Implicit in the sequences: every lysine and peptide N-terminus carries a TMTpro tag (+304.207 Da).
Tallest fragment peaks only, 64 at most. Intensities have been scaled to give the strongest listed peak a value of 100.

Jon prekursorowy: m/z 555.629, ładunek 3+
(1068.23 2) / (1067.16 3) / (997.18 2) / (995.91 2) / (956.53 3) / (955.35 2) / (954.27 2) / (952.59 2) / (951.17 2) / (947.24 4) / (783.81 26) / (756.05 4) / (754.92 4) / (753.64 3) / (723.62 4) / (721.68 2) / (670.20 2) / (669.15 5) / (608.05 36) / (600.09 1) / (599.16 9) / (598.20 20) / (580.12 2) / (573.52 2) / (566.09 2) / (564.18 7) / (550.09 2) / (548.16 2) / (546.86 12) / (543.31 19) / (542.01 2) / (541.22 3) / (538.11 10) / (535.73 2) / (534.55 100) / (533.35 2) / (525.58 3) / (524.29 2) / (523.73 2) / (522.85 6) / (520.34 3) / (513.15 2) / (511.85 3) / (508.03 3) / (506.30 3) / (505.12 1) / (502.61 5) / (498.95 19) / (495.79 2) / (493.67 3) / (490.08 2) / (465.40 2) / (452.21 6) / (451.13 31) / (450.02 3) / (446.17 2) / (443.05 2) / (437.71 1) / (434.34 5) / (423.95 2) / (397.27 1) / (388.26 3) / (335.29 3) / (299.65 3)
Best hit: DGFNEEAFK - probable, 85%
Formula: C63[13C]14H115N13[15N]4O23
Theoretical neutral mass: 1663.8703 Da
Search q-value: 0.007
Residues the ladder does not order: D1-E6
Identified fragments: 299.65 is y2^2, 335.29 is y3^2, 451.13 is y1, 452.21 is y1 M+1, 498.95 is b6^2, 534.55 is b7^2, 598.20 is y2, 599.16 is y2 M+1, 608.05 is b8^2, 669.15 is y3, 670.20 is y3 M+1, 1067.16 is b7

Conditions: This one is from Bacillus phage SPO1. Infected lysate plus ligand (200 µM) heated 48–58 °C; soluble fraction reduced, alkylated, precipitated, trypsin/LysC digested, TMTpro 16-plex labelled, pooled, high-pH fractionated (6); Orbitrap Eclipse with FAIMS, 180-min nanoLC, SPS-MS3 quantification. Sample conditions: material: phage-infected cell lysate; extract: soluble protein after heat treatment (PISA); multiplexed conditions: buffer control, 3′3′-cGAMP 200 µM, 3′3′-cGG 200 µM; heat gradient 48–58 °C. The digesting enzyme was trypsin. Measured on Orbitrap Eclipse (CID). Fragments were measured at unit resolution, so match them within 0.5 m/z.